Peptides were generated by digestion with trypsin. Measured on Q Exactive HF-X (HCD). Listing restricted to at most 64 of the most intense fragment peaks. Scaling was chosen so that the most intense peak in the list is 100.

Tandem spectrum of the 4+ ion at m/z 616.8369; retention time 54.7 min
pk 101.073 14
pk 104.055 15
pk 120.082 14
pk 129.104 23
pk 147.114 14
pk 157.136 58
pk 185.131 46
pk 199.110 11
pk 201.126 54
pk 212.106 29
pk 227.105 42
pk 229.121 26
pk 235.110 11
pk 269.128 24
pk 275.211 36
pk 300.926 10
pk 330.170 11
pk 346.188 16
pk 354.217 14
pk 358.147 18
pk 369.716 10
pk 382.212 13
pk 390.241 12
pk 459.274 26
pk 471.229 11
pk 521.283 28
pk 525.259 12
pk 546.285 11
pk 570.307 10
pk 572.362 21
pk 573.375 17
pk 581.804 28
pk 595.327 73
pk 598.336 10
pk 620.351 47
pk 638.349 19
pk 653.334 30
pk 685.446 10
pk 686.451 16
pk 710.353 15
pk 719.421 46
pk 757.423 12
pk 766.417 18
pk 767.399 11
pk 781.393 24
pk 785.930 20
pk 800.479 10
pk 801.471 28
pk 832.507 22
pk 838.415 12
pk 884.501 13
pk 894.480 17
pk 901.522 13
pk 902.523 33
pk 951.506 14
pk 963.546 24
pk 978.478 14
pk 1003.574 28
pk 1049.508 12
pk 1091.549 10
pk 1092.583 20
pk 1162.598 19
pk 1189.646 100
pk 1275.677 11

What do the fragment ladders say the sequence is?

Since the precursor at m/z 616.8369 has charge 4+, its neutral mass is 2463.318 Da.

In the y series, reading runs from the C-terminus and begins at water plus a proton (19.018):
y1 147.114: +128.096 = K
y2 275.211: +128.097 = K
y3 390.241: +115.030 = D
y4 521.283: +131.042 = M
y5 620.351: +99.068 = V
y6 719.421: +99.070 = V
y7 832.507: +113.086 = L/I
y8 963.546: +131.039 = M
y9 1092.583: +129.037 = E
y10 1189.646: +97.063 = P
Last y -> MH+ (whole peptide): 1274.68 = an unresolved gap

b series, reading in from the N-terminus, initial value a proton (1.007):
b2 185.131: +184.124 = a gap consistent with A + L/I
b? 653.334: +468.203 = an unresolved gap
b? 766.417: +113.083 = L/I
b? 894.480: +128.063 = Q
b? 951.506: +57.026 = G
b? 1162.598: +211.092 = a gap consistent with N + P
b? 1275.677: +113.079 = L/I

Putting the steps together: [184.124][468.203]LQG[211.092]LPEMLVVMDKK. This is not a full sequence. L stands for leucine or isoleucine, which have the same mass.

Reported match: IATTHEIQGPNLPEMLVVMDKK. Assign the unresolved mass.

The gap of 184.124 is IA, calculated 184.121.
The gap of 468.203 is TTHE, calculated 468.197.
The gap of 211.092 is PN, calculated 211.096.
Its calculated mass is 2463.287 Da, and the precursor gives 2463.318.

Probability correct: 0.99
Identified fragments:
101.073,imm(Q)
104.055,imm(M)
129.104,y1-H2O
147.114,y1
157.136,a2
185.131,b2
199.110,internal PE-CO
212.106,internal PN
227.105,internal PE
269.128,internal GPN
275.211,y2
358.147,internal PEM
382.212,internal GPNL
390.241,y3
521.283,y4
570.307,internal PEMLV
581.804,b11^2
595.327,y10^2
620.351,y5
638.349,b12^2
653.334,b6
719.421,y6
757.423,y13^2
766.417,b7
785.930,y14^2
832.507,y7
894.480,b8
951.506,b9
963.546,y8
1092.583,y9
1162.598,b11
1189.646,y10
1275.677,b12
Looks chimeric with: DLTTDLLINGR (2+), giving b2 229.121, b3 330.170, y3 346.188, y4 459.274, y5 572.362, y6 685.446, y8 901.522